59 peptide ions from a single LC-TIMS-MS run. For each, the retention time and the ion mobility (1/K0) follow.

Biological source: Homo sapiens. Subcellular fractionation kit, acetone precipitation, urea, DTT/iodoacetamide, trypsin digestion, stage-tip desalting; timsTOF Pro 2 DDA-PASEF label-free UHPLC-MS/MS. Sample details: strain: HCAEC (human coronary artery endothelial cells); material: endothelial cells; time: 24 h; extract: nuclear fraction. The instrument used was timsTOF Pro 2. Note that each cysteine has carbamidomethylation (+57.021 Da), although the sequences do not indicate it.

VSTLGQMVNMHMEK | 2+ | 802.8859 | 24.9 min | 1.092
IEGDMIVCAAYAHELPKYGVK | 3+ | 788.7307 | 33.1 min | 1.029
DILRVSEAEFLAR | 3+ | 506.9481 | 27.5 min | 0.831
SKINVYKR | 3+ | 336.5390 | 7.0 min | 0.702
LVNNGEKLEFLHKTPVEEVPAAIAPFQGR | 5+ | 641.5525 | 37.8 min | 0.962
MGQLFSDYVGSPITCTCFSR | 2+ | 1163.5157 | 43.6 min | 1.262
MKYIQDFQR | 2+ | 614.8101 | 16.0 min | 0.944
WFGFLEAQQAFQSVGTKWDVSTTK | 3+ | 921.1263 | 49.3 min | 1.012
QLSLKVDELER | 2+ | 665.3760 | 23.9 min | 0.986
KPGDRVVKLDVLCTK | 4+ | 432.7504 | 17.3 min | 0.750
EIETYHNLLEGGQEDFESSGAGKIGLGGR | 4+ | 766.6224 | 35.1 min | 1.022
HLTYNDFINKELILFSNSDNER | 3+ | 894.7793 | 43.8 min | 1.050
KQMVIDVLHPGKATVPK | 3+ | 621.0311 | 20.2 min | 0.921
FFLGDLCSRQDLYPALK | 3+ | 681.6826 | 42.5 min | 0.892
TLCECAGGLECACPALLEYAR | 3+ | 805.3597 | 40.0 min | 0.971
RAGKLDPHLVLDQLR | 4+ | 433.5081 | 25.6 min | 0.820
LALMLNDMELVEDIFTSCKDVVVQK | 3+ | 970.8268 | 52.7 min | 1.067
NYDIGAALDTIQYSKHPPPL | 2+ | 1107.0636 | 41.7 min | 1.364
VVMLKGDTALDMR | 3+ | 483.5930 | 23.8 min | 0.796
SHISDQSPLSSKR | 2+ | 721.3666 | 8.0 min | 1.006
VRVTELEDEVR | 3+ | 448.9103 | 18.8 min | 0.764
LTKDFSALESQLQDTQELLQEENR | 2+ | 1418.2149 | 43.7 min | 1.384
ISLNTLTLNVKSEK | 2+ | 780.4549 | 28.4 min | 1.095
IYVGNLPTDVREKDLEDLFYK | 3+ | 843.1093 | 42.2 min | 1.051
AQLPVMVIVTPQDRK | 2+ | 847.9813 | 33.5 min | 1.125
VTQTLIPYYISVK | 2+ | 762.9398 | 40.4 min | 1.073
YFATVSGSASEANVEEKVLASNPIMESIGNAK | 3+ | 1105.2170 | 45.3 min | 1.311
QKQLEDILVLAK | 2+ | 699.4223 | 31.7 min | 1.036
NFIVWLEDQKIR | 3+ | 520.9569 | 40.9 min | 0.828
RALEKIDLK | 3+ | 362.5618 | 10.4 min | 0.738
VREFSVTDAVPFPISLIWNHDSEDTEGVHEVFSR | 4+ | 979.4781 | 50.7 min | 1.158
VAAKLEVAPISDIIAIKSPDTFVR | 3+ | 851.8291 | 44.1 min | 1.087
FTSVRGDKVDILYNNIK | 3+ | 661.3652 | 24.9 min | 0.962
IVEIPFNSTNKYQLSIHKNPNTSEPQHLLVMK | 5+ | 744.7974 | 33.0 min | 1.000
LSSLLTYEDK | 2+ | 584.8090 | 25.9 min | 0.924
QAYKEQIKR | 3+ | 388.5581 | 6.9 min | 0.725
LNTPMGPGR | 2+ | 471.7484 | 12.6 min | 0.761
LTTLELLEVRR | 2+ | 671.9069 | 31.4 min | 1.013
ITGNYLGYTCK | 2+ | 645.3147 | 18.5 min | 0.943
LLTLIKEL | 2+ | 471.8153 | 39.6 min | 0.824
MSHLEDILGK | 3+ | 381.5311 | 22.4 min | 0.729
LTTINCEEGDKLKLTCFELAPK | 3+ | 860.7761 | 33.7 min | 1.067
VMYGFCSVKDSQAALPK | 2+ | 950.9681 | 25.9 min | 1.205
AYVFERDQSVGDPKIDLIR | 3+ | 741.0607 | 30.6 min | 0.997
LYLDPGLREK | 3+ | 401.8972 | 19.8 min | 0.758
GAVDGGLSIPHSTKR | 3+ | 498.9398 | 12.6 min | 0.807
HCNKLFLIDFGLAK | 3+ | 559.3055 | 37.8 min | 0.879
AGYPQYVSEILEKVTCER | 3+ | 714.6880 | 45.9 min | 0.926
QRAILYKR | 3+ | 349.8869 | 7.3 min | 0.713
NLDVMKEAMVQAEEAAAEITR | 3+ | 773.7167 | 50.8 min | 1.027
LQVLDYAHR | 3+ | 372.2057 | 18.3 min | 0.689
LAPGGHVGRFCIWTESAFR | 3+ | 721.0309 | 31.7 min | 0.919
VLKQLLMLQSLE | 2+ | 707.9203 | 44.4 min | 1.020
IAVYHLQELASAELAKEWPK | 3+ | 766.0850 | 41.6 min | 1.054
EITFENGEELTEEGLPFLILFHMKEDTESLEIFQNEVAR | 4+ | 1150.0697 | 53.4 min | 1.116
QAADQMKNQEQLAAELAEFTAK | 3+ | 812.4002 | 38.9 min | 1.038
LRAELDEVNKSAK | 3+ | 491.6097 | 10.3 min | 0.820
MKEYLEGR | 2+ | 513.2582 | 9.1 min | 0.868
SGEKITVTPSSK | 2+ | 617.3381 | 8.6 min | 0.922